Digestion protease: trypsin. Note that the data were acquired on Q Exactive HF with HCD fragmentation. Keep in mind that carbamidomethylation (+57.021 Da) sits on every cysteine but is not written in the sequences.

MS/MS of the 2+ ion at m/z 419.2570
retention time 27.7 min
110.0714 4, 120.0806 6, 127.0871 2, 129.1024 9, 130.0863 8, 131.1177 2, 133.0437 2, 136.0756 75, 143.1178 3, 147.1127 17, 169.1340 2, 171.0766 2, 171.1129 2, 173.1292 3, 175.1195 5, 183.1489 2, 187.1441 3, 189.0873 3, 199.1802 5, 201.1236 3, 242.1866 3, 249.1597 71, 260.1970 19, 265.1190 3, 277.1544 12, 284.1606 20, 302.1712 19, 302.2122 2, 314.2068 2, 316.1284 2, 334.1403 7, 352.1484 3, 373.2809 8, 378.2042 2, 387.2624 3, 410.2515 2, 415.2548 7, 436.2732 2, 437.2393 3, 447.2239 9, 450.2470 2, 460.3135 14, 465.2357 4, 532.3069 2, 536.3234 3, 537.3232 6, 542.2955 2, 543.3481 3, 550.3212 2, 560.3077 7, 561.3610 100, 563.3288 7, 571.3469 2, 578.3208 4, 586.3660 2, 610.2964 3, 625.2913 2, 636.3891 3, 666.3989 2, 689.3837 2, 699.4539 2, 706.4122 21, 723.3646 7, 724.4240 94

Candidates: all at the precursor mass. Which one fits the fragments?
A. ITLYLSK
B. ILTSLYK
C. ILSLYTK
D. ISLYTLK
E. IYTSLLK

Option E. How many b and y ions match? 2 for A, 3 for B, 3 for C, 6 for D and 10 for E.

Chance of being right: 99%
Annotation: y1-H2O (129.1024), y1-NH3 (130.0863), Y immonium (136.0756), y1 (147.1127), internal TS-H2O (171.0766), internal SL-CO (173.1292), internal TS (189.0873), internal SL (201.1236), y2-H2O (242.1866), a2 (249.1597), y2 (260.1970), internal YT (265.1190), b2 (277.1544), internal TSL-H2O (284.1606), internal TSL (302.1712), internal SLL (314.2068), internal YTS-H2O (334.1403), internal YTS (352.1484), y3 (373.2809), b3 (378.2042), parent-H2O++ (410.2515), internal TSLL (415.2548), a4 (437.2393), b4-H2O (447.2239), y4 (460.3135), b4 (465.2357), y5-H2O (543.3481), a5 (550.3212), b5-H2O (560.3077), y5 (561.3610), b5 (578.3208), y6-H2O (706.4122), y6 (724.4240)